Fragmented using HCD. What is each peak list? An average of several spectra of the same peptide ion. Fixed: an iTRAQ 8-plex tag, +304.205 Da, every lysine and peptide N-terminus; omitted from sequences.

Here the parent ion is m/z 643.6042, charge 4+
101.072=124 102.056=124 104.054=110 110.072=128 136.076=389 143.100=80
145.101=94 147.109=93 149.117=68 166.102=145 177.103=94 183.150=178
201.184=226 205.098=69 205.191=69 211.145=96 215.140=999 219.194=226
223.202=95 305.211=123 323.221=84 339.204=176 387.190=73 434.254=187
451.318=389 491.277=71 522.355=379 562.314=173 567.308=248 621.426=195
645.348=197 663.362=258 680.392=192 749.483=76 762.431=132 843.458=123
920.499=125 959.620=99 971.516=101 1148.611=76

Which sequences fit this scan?
- EGATVTGLDMGFEPLQVAK, 0.99

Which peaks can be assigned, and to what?
Imm-Q 101.072, Imm-E 102.056, Imm-M 104.054, intact tag 305.211, PLQ internal 339.204, TGLD internal 387.190, b1 434.254, y1 451.318, b2 491.277, y2 522.355, b3 562.314, y3 621.426, b4-18 645.348, b4 663.362, y4 749.483, b5 762.431, b7 920.499, y6 959.620, b9 1148.611

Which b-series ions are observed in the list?
b1, b2, b3, b4, b5, b7 and b9.

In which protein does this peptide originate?
Ubiquinone biosynthesis O-methyltransferase (ubiG, P17993), residues 77 to 95.